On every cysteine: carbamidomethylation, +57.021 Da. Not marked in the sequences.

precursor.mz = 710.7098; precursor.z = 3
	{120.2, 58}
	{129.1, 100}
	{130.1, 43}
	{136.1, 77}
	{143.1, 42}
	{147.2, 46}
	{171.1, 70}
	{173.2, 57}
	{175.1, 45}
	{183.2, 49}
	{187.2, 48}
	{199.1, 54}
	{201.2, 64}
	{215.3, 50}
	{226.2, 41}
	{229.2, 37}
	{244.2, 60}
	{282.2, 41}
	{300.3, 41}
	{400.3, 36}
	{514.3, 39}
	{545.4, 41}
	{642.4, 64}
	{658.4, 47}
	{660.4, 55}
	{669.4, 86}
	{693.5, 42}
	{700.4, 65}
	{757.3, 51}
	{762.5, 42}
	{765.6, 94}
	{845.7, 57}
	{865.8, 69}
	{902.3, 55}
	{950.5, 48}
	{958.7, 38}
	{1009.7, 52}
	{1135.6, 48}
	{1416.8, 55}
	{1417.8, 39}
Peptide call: IGTESLLPLANTYDKNPQR - high, 99%
Modifications: none; Share of listed intensity explained: 39%; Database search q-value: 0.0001; Source protein: UTP--glucose-1-phosphate uridylyltransferase (A0A913Y5X3); Protein positions: 183-201; Taxon: Exaiptasia diaphana; Stretches of unproven order: I1-G2, T3-E4, S5-L6, L9-A10, N11-Y13, P17-Q18
Peak annotations:
	{120.2, 58} "unassigned"
	{129.1, 100} "unassigned"
	{130.1, 43} "unassigned"
	{136.1, 77} "immonium Y"
	{143.1, 42} "a2"
	{147.2, 46} "unassigned"
	{171.1, 70} "b2"
	{173.2, 57} "unassigned"
	{175.1, 45} "y1"
	{183.2, 49} "unassigned"
	{187.2, 48} "unassigned"
	{199.1, 54} "unassigned"
	{201.2, 64} "unassigned"
	{215.3, 50} "unassigned"
	{226.2, 41} "unassigned"
	{229.2, 37} "unassigned"
	{244.2, 60} "a3"
	{282.2, 41} "unassigned"
	{300.3, 41} "unassigned"
	{400.3, 36} "y3"
	{514.3, 39} "y4"
	{545.4, 41} "unassigned"
	{642.4, 64} "y5"
	{658.4, 47} "unassigned"
	{660.4, 55} "y11^2"
	{669.4, 86} "unassigned"
	{693.5, 42} "unassigned"
	{700.4, 65} "unassigned"
	{757.3, 51} "y6"
	{762.5, 42} "unassigned"
	{765.6, 94} "y13^2"
	{845.7, 57} "unassigned"
	{865.8, 69} "y15^2"
	{902.3, 55} "unassigned"
	{950.5, 48} "unassigned"
	{958.7, 38} "unassigned"
	{1009.7, 52} "unassigned"
	{1135.6, 48} "y9"
	{1416.8, 55} "y12"
	{1417.8, 39} "y12 13C"

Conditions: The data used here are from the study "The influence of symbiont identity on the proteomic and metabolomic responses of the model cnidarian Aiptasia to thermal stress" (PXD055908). Organism(s): Exaiptasia diaphana. Conditions of this sample: material: host tissue fraction (symbionts removed). enzyme=trypsin. MS instrument: Orbitrap Fusion Lumos | fragmentation: HCD. Fragment masses are of low resolution, good to about 0.5 m/z.